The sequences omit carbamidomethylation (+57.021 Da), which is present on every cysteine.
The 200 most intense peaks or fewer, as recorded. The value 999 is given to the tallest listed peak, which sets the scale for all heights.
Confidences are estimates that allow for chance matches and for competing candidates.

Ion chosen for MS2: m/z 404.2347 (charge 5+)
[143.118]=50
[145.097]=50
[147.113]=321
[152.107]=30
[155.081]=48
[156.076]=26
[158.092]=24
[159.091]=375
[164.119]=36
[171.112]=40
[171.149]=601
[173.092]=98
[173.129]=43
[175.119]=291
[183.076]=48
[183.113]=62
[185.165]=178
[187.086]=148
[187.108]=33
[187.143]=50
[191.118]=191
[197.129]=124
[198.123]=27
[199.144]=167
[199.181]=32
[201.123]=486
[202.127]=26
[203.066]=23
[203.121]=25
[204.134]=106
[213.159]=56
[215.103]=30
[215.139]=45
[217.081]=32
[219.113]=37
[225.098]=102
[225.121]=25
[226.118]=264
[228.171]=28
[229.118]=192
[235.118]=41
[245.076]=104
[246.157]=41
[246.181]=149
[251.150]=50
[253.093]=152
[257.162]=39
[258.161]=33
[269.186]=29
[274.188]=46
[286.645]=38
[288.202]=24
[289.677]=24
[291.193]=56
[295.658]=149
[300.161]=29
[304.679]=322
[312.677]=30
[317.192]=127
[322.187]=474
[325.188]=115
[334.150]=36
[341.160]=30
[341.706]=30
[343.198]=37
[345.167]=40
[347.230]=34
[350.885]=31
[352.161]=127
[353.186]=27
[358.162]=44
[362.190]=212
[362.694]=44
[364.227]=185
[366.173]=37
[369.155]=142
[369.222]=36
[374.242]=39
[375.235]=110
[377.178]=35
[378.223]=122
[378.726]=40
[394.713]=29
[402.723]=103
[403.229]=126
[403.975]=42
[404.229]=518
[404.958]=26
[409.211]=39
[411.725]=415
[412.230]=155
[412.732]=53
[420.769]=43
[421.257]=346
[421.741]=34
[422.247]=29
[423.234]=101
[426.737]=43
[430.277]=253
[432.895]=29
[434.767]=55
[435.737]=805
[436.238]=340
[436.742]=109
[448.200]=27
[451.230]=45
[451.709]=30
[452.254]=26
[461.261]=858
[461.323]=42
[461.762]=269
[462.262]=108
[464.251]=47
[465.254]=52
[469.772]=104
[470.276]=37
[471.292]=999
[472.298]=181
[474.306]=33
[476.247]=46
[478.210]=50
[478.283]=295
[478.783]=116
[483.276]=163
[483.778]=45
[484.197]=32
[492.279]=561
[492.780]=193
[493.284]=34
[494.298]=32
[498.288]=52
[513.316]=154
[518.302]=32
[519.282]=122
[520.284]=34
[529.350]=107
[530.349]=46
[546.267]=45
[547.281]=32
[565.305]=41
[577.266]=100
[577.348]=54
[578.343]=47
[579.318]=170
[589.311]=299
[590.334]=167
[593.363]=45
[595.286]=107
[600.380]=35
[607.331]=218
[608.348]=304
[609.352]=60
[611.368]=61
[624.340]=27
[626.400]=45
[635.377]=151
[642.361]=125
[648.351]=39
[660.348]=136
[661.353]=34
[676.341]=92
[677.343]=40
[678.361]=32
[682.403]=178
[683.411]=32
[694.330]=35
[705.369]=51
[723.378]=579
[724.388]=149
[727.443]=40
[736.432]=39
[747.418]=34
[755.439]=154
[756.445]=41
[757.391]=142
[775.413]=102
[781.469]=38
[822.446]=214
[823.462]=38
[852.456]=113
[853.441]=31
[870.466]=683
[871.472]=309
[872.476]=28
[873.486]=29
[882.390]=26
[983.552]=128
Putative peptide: RKLDELDLIVVDHPQVK
Confidence: 99%
Alternative assignments: none found
Calculated mass: 2016.1368 Da
Precursor mass error: +0.2 ppm
Intensity explained: 56%
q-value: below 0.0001
Measured neutral mass: 2016.137 Da
Interpreted peaks:
147.113	y1
246.181	y2
374.242	y3
471.292	y4
608.348	y5
304.679	y5++
723.378	y6
362.190	y6++
822.446	y7
411.725	y7++
461.261	y8++
513.316	b4
257.162	b4++
642.361	b5
755.439	b6
378.223	b6++
870.466	b7
435.737	b7++
983.552	b8
492.279	b8++
228.171	y2-H2O
705.369	y6-H2O
353.186	y6-H2O++
452.254	y8-H2O++
312.677	b5-H2O++
369.222	b6-H2O++
852.456	b7-H2O
853.441	b7-NH3
483.276	b8-H2O++
727.443	a6
171.149	internal VV-CO
185.165	internal IV-CO
187.108	internal VD-CO
198.123	internal PQ-CO
199.144	internal VV
201.123	internal LD-CO
213.159	internal IV
215.103	internal VD
217.081	internal DE-CO
225.098	internal DH-CO
226.118	internal PQ
229.118	internal LD
235.118	internal HP
245.076	internal DE
253.093	internal DH
325.188	internal PQV
352.161	internal VDH
358.162	internal LDE
451.230	internal VVDH
202.127	internal LD-CO M+1
362.694	y6++ M+1
378.726	b6++ M+1
412.230	y7++ M+1
412.732	y7++ M+2
436.238	b7++ M+1
436.742	b7++ M+2
461.762	y8++ M+1
462.262	y8++ M+2
472.298	y4 M+1
483.778	b8-H2O++ M+1
492.780	b8++ M+1
493.284	b8++ M+2
609.352	y5 M+1
756.445	b6 M+1
871.472	b7 M+1
872.476	b7 M+2
873.486	b7 M+3
Apparently also in the isolation window: IRPMIAVLAAR, 3+, precursor 404.25. Ions: y1 175.119, y2 246.157, y3 317.192, y4 430.277, b4 498.288, y6 600.380, b5 611.368, b6 682.403, b7 781.469

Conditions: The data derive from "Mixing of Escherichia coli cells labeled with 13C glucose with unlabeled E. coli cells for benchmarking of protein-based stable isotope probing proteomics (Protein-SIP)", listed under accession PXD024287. The sample derives from Escherichia coli. Conditions of this sample: strain: K-12; material: cell pellet; medium: M9 minimal medium with glucose. The protease here was trypsin. The spectra come from Q Exactive Plus, and fragmentation was by HCD.